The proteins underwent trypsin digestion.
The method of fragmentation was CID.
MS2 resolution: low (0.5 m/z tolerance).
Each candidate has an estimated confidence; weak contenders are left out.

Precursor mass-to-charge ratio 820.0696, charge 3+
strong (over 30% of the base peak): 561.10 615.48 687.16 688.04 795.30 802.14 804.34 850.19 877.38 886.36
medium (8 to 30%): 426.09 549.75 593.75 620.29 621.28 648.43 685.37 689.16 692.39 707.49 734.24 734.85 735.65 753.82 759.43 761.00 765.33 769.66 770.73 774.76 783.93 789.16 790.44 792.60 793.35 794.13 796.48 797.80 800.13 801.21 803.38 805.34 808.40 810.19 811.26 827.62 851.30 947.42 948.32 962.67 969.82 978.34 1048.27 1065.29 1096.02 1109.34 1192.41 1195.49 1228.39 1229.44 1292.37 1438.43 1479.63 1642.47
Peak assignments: no ion series assigned
Proposed peptide: no reliable match
Observed mass: 2457.187 Da